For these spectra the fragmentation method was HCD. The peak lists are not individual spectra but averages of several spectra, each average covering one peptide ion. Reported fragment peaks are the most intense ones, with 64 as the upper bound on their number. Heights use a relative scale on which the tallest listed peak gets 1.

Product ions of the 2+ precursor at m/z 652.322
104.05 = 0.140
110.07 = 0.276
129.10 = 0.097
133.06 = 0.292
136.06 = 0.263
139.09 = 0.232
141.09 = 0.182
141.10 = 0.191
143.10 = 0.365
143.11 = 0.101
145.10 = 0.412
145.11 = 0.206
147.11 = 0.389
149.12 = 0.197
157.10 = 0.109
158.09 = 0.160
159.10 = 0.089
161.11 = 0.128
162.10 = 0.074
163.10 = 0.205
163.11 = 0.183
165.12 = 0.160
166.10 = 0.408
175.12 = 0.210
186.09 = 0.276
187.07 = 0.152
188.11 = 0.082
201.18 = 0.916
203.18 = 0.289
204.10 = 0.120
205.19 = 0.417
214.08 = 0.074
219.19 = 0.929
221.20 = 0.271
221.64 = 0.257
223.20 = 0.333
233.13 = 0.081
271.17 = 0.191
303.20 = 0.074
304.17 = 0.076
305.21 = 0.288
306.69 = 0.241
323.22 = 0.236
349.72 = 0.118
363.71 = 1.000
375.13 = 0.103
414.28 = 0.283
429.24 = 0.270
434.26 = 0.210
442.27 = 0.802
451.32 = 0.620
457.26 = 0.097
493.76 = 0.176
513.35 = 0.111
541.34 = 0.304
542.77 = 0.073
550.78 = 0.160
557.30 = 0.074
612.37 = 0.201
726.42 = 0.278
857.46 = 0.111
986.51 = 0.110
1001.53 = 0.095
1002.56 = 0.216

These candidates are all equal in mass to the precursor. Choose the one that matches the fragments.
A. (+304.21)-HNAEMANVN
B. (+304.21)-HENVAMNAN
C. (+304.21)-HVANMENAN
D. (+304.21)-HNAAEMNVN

Answer: C, (+304.21)-HVANMENAN. Matched b and y ions stand at 2 for A, 6 for B, 12 for C and 2 for D.

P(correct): 99%
Identified fragments:
133.06  y(1)
204.10  y(2)
442.27  b(1)
541.34  b(2)
612.37  b(3)
726.42  b(4)
363.71  b(4)(2+)
857.46  b(5)
429.24  b(5)(2+)
986.51  b(6)
493.76  b(6)(2+)
550.78  b(7)(2+)
186.09  y(2)-18
187.07  y(2)-17
414.28  a(1)
513.35  a(2)
375.13  int NME
104.05  imm(M)
110.07  imm(H)
305.21  tag ion